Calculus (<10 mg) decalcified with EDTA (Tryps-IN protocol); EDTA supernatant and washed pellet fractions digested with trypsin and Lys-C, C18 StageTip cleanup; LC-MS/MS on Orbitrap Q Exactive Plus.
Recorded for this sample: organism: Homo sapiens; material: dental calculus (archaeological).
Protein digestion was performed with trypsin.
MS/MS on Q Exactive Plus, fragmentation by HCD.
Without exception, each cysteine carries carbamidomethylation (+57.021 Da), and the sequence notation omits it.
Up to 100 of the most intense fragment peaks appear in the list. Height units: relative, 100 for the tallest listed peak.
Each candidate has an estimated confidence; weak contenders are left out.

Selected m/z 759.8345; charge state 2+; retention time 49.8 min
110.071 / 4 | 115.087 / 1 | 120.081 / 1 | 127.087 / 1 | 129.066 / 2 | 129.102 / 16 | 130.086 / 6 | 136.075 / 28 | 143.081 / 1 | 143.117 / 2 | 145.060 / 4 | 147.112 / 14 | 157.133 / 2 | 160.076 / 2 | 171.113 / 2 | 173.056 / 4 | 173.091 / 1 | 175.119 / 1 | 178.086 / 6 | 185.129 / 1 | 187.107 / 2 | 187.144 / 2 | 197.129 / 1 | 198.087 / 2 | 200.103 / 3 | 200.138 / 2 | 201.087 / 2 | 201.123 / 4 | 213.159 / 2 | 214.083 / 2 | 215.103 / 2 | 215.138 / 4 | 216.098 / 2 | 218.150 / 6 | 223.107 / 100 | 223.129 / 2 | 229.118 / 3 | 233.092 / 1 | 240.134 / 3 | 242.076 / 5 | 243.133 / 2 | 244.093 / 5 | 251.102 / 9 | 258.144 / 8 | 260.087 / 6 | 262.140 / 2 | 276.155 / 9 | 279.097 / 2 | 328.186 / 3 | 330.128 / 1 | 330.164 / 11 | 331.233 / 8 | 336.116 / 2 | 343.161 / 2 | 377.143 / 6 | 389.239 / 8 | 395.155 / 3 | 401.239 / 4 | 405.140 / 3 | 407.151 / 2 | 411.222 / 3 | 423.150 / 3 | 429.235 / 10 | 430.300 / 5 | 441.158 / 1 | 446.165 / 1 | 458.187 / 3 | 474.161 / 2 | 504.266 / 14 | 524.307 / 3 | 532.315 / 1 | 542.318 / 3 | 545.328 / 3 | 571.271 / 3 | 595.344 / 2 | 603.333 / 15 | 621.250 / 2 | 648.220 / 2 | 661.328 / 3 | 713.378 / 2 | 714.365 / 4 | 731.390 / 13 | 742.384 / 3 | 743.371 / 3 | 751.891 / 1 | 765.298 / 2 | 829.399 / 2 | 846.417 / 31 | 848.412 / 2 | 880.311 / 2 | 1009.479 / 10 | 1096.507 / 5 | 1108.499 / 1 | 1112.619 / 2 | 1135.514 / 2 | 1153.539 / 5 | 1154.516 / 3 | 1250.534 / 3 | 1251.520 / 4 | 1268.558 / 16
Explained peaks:
147.11 → y1 +K
276.16 → y2 +E
389.24 → y3 +I
504.27 → y4 +D
603.33 → y5 +V
731.39 → y6 +Q
846.42 → y7 +D
1009.48 → y8 +Y
1096.51 → y9 +S
1153.54 → y10 +G
1268.56 → y11 +D
251.10 → b2 +SY
423.15 → b4 +DG
129.10 → y1-H2O
130.09 → y1-NH3
258.14 → y2-H2O
713.38 → y6-H2O
714.37 → y6-NH3
1135.51 → y10-H2O
233.09 → b2-H2O
405.14 → b4-H2O
223.11 → a2
395.16 → a4
145.06 → int GS
173.06 → int DG
187.11 → int VD-CO
201.12 → int DI-CO
215.10 → int VD
215.14 → int IE-CO
216.10 → int DQ-CO
229.12 → int DI
242.08 → int DGS-H2O
243.13 → int IE
244.09 → int DQ
260.09 → int DGS
279.10 → int YD
328.19 → int VDI
336.12 → int YDG
343.16 → int DQV
458.19 → int DQVD
136.08 → immonium Y
Hits:
- SYDGSYDQVDIEK (confident)
Formula: C65H95N15O27 | Calculated monoisotopic mass: 1517.6522 Da | Error: +1.5 ppm | Cleavages seen: 11 of 12 | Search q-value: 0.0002 | Precursor neutral mass: 1517.654 Da